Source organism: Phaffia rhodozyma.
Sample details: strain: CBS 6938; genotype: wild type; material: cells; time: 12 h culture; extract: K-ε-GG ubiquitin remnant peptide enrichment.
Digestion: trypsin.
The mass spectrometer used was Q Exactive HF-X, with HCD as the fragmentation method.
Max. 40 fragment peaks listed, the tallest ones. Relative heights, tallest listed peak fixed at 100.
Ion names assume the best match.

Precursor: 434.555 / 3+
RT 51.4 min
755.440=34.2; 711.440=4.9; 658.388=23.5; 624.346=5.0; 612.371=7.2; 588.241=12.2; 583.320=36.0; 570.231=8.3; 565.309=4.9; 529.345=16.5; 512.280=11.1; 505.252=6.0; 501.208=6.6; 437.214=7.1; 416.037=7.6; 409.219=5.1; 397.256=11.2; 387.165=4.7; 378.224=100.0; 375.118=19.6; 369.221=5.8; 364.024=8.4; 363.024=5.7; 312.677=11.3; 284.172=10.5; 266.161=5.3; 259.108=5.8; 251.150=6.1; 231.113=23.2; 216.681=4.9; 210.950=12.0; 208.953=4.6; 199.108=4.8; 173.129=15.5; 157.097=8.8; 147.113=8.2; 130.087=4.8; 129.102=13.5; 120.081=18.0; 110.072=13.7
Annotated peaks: 147.113 is y1 +K; 284.172 is y2 +H; 397.256 is y3 +L; 512.280 is y4 +D; 583.320 is y5 +A; 129.102 is y1-H2O; 130.087 is y1-NH3; 266.161 is y2-H2O; 565.309 is y5-H2O; 505.252 is y9-NH3++; 259.108 is b2-NH3; 387.165 is b3-NH3; 501.208 is b4-H2O; 588.241 is b5-H2O; 437.214 is int. ADLH; 110.072 is Imm-H; 120.081 is Imm-F
Top hit: QFQDSIADLHK, probability 99%
Elemental formula: C57H88N16O19
Calculated mass: 1300.6412 Da
Matched intensity: 34%
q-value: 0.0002
Protein: Nucleolar protein 56 (A0A0F7SEX7)
Position in protein: 32-42
Organism: Phaffia rhodozyma
Measured neutral mass: 1300.643 Da